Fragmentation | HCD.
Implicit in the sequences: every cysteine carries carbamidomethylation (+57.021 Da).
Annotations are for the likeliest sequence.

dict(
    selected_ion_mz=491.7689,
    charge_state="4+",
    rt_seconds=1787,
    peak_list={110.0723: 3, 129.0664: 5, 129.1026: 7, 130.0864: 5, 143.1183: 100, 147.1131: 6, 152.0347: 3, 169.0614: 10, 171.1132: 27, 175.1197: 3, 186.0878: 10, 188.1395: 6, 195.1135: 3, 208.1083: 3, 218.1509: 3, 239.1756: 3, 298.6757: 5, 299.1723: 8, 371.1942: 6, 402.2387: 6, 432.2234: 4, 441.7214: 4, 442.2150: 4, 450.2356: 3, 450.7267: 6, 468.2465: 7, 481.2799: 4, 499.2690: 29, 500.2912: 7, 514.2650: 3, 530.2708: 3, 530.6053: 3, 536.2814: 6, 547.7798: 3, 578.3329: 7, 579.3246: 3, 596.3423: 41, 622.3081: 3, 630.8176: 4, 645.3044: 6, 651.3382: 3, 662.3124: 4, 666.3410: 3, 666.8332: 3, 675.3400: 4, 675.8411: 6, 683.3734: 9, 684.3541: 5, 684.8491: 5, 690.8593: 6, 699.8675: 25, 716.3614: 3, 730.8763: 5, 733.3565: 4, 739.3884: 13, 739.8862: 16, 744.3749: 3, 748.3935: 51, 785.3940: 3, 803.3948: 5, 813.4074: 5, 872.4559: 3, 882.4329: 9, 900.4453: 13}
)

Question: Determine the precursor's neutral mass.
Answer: 1963.046 Da; that is (m/z − 1.00728) times 4.

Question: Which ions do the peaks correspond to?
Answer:
147.11 y1 +K
218.15 y2 +A
402.24 y4 +PS
596.34 y6 +PP
298.68 y6^2
683.37 y7 +S
651.34 y12^2
699.87 y13^2 +P
748.39 y14^2 +P
499.27 y14^3
171.11 b2 +GI
129.10 y1-18
130.09 y1-17
481.28 y5-18
578.33 y6-18
666.34 y7-17
690.86 y13-18^2
739.39 y14-18^2
739.89 y14-17^2
143.12 a2
186.09 internal-GQ
195.11 internal-PP
299.17 internal-LGQ
450.24 internal-PPPSA
716.36 internal-PNRPNH
110.07 Imm-H

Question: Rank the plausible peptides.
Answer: GILGQPPNRPNHSPPPSAK
Conf.: confident, 99%
Alternative assignments: none found

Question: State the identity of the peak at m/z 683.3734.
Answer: The ion at m/z 683.3734 is y7, corresponding to the last 7 residues (SPPPSAK), charge 1+.

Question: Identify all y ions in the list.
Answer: y1, y2, y4, y6, y7, y12, y13 and y14.

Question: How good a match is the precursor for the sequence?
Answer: The m/z calculates to 491.7670, so the error is +3.9 ppm.